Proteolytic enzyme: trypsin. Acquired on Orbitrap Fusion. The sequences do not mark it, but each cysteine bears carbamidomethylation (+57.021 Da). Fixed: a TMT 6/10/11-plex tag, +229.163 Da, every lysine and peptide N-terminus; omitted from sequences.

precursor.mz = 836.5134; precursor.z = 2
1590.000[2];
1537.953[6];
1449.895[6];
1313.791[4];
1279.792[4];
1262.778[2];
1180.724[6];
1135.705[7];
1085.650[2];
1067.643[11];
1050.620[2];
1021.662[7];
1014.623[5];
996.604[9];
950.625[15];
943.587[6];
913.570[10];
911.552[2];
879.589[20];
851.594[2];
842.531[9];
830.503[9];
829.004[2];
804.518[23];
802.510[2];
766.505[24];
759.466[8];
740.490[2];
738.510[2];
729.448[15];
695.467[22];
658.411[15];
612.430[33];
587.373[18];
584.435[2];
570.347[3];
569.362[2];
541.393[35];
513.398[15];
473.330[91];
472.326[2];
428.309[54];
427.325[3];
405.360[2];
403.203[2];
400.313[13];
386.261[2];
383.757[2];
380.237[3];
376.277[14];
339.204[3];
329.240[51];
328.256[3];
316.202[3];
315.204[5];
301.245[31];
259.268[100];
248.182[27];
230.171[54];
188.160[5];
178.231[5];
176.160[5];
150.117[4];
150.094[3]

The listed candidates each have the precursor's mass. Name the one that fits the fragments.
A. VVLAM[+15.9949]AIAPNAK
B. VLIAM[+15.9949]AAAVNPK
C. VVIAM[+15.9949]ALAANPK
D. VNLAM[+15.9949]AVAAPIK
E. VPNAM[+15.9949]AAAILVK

The answer is C. b and y ions matched: 13 for A, 5 for B, 15 for C, 2 for D and 2 for E.

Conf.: 99%
Fragment assignments:
- 376.28: y1
- 473.33: y2
- 587.37: y3
- 658.41: y4
- 729.45: y5
- 842.53: y6
- 913.57: y7
- 329.24: b1
- 428.31: b2
- 541.39: b3
- 612.43: b4
- 759.47: b5
- 830.50: b6
- 943.59: b7
- 1014.62: b8
- 569.36: y3-18
- 570.35: y3-17
- 996.60: y8-64
- 1180.72: y10-64
- 1279.79: y11-64
- 695.47: b5-64
- 766.51: b6-64
- 879.59: b7-64
- 950.63: b8-64
- 1021.66: b9-64
- 1067.64: b9-18
- 1135.71: b10-64
- 301.25: a1
- 400.31: a2
- 513.40: a3
- 584.44: a4
- 802.51: a6
- 804.52: prec-64^2
- 403.20: internal-IAM[+15.9949]A
- 230.17: tag ion